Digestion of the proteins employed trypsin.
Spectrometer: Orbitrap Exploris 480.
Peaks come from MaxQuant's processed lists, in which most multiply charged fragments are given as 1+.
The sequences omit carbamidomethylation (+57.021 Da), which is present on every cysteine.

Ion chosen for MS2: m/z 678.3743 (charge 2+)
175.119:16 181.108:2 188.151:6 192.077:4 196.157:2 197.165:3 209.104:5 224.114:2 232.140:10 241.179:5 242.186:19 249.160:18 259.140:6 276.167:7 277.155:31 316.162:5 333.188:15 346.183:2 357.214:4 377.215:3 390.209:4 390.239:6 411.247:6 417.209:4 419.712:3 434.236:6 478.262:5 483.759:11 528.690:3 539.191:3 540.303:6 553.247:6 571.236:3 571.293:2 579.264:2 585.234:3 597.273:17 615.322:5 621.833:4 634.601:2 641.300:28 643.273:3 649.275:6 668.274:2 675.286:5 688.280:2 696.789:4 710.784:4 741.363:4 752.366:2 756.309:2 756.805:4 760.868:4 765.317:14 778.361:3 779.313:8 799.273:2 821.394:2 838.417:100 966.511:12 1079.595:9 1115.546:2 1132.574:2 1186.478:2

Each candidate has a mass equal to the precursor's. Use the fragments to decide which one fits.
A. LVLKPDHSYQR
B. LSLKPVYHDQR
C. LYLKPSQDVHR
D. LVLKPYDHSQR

C
Matched b and y ions per candidate: 2 for A, 2 for B, 12 for C and 3 for D.

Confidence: 0.99
Fragment assignments:
- y7, 838.417
- b2, 277.155
- int(LK), 242.186
- a2, 249.160
- y1, 175.119
- y8, 966.511
- y8 2+, 483.759
- y9, 1079.595
- b3, 390.239
- y9 2+, 540.303
- y3, 411.247
- y10 2+, 621.833
- y6, 741.363
- y7 2+, 419.712
- y7-NH3, 821.394